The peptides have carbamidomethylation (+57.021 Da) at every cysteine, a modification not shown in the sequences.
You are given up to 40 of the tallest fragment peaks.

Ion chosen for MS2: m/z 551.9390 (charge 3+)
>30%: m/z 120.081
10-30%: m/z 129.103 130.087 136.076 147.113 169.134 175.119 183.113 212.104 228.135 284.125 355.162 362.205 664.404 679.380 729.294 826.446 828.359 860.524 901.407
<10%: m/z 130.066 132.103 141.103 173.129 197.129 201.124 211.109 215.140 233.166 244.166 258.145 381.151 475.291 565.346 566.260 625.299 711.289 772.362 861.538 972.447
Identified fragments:
147.113	y1
362.205	y3
475.291	y4
679.380	y6
826.446	y7
381.151	b3
729.294	b6
828.359	b7
129.103	y1-H2O
130.087	y1-NH3
258.145	y2-NH3
711.289	b6-H2O
173.129	LS-CO internal
183.113	LS-H2O internal
201.124	LS internal
120.081	imm F
Assignment: NEHFSNVFGFLSQK
Chance of being right: 99%
Competing matches: none found
Modifications: none | Elemental formula: C76H108N20O22 | Monoisotopic mass: 1652.7947 Da | Backbone bonds with an ion: 7 of 13 | Measured neutral mass: 1652.795 Da | Order taken from the database: N1-H3, F4-N6, G9-F10, S12-Q13

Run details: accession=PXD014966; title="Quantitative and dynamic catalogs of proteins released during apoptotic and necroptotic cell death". Derived from Homo sapiens. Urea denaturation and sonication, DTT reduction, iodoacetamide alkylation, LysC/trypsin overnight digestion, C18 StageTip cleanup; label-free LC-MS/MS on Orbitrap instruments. Conditions of this sample: time: 1 h; method: label-free. The protease used was trypsin. Method used for fragmentation: HCD.